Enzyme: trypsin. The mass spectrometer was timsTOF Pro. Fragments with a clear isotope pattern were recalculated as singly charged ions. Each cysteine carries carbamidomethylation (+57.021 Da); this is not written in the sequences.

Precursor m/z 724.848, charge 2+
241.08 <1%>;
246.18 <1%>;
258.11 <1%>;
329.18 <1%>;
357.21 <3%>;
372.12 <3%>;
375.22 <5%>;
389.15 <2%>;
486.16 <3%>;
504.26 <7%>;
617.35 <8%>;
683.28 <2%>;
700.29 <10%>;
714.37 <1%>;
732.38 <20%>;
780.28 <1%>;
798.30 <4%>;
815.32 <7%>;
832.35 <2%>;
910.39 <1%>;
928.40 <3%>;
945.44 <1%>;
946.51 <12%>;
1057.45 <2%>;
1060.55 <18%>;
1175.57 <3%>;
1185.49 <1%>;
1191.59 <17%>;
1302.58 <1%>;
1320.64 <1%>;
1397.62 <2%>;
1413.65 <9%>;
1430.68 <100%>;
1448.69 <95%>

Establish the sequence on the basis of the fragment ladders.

Precursor neutral mass is 1447.681 Da (m/z 724.848, charge state 2+).

y series from the C-terminal end, starting value H2O + H+ (19.018):
y2 246.18: +227.16 = a gap consistent with K + V
y3 375.22: +129.04 = E
y4 504.26: +129.04 = E
y5 617.35: +113.09 = L/I
y6 732.38: +115.03 = D
y? 946.51: +214.13 = a gap consistent with L/I + T
y? 1060.55: +114.04 = N
y? 1191.59: +131.04 = M
y? 1320.64: +129.05 = E
The gap from the last y ion to the whole peptide (MH+) is 128.05, which corresponds to Q

b series, N-terminal residue first, counted from a proton (1.007):
b2 258.11: +257.10 = a gap consistent with A + W, or C(+57.02) + P, or E + Q
b3 389.15: +131.04 = M
b? 832.35: +443.20 = residues not identified by this step
b? 945.44: +113.09 = L/I
b? 1302.58: +357.14 = residues not identified by this step
Remainder from the last b ion to MH+ minus water: 128.10 = K

Between the cleavages of b 1302.58 and y 246.18, by the precursor mass: 99.06 = V

Putting the steps together: QEMN[214.13 Da]DLEEVK. This is not a full sequence. Any L could be I.

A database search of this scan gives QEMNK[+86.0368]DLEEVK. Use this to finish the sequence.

K[+86.0368] accounts for the 214.13 gap (calc. 214.132).
The whole peptide comes to 1447.686 Da, against 1447.681 measured.

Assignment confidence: 90%
Assignments: 246.18 is y2, 375.22 is y3, 504.26 is y4, 617.35 is y5, 732.38 is y6, 946.51 is y7, 1060.55 is y8, 1191.59 is y9, 1320.64 is y10, 258.11 is b2, 389.15 is b3, 832.35 is b6, 945.44 is b7, 1302.58 is b10, 357.21 is y3-H2O, 714.37 is y6-H2O, 241.08 is b2-NH3, 372.12 is b3-NH3, 486.16 is b4-NH3, 700.29 is b5-NH3, 815.32 is b6-NH3, 928.40 is b7-NH3, 1057.45 is b8-NH3, 1185.49 is b9-H2O, 1448.69 is p